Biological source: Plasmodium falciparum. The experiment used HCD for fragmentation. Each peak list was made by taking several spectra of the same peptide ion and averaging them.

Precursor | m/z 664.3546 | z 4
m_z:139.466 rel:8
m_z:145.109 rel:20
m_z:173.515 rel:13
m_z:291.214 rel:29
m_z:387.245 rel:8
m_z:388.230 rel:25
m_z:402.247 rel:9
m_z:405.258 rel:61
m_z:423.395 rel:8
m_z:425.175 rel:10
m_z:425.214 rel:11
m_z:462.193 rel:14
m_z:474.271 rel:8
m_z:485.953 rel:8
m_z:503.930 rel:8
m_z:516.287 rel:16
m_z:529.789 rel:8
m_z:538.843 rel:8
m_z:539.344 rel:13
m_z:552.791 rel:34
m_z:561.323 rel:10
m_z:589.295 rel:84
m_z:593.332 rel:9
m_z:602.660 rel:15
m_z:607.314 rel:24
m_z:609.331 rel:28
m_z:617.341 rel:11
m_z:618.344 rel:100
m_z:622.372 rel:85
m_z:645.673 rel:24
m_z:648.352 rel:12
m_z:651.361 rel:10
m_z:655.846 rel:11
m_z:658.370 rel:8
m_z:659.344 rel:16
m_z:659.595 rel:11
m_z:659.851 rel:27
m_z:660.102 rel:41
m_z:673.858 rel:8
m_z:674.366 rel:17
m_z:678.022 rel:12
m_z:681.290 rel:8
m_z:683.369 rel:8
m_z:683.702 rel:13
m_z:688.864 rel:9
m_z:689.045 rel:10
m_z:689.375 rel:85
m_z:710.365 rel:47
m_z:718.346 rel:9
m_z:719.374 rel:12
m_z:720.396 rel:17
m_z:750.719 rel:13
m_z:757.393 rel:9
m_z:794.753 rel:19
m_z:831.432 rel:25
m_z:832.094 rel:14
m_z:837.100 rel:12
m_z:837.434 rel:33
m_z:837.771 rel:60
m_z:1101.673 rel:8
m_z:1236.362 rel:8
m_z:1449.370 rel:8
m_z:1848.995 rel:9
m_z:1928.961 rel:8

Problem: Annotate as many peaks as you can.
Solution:
ion	m/z
y1 +K(+144.10)	291.214
y2 +N	405.258
y4 +SD	607.314
y5 +I	720.396
y7(2+) +K(+144.10)E	561.323
y8(2+) +N	618.344
y10(2+) +SD	719.374
y13(3+) +K(+144.10)EI	651.361
y14(3+) +N	689.375
b3 +(+144.10)-EIS	474.271
b4 +D	589.295
b7(2+) +NK(+144.10)E	552.791
b8(2+) +I	609.331
b10(2+) +SD	710.365
b12(3+) +NK(+144.10)	602.660
b13(3+) +E	645.673
b14(3+) +I	683.369
b16(3+) +SD	750.719
y2-18	387.245
y2-17	388.230
y6-18	831.432
precursor-18(4+)	659.851
precursor-17(4+)	660.102
K(+144.10)E internal	402.247
NK(+144.10)E internal	516.287
cleaved tag	145.109
b14(3+) isotope	683.702

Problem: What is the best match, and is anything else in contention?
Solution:
* (+144.10)-EISDNK(+144.10)EISDNK(+144.10)EISDNK(+144.10) [very strong]

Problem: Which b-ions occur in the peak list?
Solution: b3, b4, b7, b8, b10, b12, b13, b14 and b16.

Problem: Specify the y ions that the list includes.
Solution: y1, y2, y4, y5, y7, y8, y10, y13 and y14.